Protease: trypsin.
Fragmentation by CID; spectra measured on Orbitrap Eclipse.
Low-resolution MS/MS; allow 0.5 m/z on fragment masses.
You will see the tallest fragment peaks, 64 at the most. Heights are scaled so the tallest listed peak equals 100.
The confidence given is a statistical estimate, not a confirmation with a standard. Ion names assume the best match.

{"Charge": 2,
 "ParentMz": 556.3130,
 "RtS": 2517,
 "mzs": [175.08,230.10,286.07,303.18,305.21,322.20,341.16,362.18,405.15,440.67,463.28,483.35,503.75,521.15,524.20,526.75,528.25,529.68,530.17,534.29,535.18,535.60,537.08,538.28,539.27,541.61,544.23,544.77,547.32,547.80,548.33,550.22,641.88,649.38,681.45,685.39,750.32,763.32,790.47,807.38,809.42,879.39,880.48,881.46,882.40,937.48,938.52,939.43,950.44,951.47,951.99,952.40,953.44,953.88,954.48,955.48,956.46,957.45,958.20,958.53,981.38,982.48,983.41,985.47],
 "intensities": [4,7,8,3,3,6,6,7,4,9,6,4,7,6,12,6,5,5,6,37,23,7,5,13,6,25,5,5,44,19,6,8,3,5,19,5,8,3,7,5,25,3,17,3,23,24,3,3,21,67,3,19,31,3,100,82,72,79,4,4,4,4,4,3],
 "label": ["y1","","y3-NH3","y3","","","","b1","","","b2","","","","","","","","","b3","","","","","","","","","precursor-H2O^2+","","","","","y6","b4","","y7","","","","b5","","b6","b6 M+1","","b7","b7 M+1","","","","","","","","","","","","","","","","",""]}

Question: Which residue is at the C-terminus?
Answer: Residue: arginine (R).

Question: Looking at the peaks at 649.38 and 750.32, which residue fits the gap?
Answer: Gap 100.94: threonine (T), residue mass 101.05.

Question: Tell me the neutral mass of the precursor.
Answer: Using (m/z − 1.00728) × 2, the mass is 1110.611 Da.

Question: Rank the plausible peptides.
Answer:
- (+304.21)-GTAFQAGR, near certain